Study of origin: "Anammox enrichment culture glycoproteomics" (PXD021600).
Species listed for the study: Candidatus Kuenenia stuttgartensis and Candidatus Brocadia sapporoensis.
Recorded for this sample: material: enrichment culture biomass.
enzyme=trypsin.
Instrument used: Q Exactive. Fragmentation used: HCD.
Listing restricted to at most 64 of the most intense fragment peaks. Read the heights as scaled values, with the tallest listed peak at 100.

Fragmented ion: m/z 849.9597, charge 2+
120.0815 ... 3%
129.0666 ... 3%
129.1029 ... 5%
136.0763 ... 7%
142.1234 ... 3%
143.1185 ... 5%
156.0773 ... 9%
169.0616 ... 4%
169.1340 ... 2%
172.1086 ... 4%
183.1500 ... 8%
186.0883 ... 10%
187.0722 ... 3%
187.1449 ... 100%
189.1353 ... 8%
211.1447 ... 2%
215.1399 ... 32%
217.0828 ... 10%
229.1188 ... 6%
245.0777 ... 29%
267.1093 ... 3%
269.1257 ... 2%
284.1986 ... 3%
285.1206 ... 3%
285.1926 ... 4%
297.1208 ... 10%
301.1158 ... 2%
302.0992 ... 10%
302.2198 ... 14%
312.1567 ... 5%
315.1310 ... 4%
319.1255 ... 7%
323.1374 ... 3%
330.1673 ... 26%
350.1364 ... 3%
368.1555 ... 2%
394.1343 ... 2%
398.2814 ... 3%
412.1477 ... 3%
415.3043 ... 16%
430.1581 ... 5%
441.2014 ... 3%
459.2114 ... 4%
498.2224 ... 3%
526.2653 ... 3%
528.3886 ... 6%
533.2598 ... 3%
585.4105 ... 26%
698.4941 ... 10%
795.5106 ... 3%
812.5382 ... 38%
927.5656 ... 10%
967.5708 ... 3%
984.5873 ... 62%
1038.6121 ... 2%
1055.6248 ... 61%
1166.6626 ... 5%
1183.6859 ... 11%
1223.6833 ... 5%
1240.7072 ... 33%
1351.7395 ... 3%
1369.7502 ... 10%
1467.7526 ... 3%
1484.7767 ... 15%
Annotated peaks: 189.1353: y1, 302.2198: y2, 415.3043: y3, 528.3886: y4, 585.4105: y5, 698.4941: y6, 812.5382: y7, 927.5656: y8, 984.5873: y9, 1055.6248: y10, 1183.6859: y11, 1240.7072: y12, 1369.7502: y13, 1484.7767: y14, 215.1399: b2, 330.1673: b3, 459.2114: b4, 172.1086: y1-NH3, 285.1926: y2-NH3, 398.2814: y3-NH3, 795.5106: y7-NH3, 1166.6626: y11-NH3, 1223.6833: y12-NH3, 1351.7395: y13-H2O, 1467.7526: y14-NH3, 312.1567: b3-H2O, 441.2014: b4-H2O, 498.2224: b5-H2O, 187.1449: a2, 129.0666: int AG, 169.0616: int EG-H2O, 186.0883: int GQ, 187.0722: int EG, 217.0828: int DE-CO, 229.1188: int LD, 245.0777: int DE, 284.1986: int LGL, 297.1208: int EGQ-H2O, 302.0992: int DEG, 315.1310: int EGQ, 430.1581: int DEGQ
Plausible peptides:
* TLDEGQAGDNLGLLLR(me): 90%
Modified residues: methylation on R16
Elemental formula: C72H123N21O26
Calculated monoisotopic mass: 1697.8948 Da
Intensity explained: 88%
Bond coverage: 14 of 15
Residues whose order the peaks leave open: T1-L2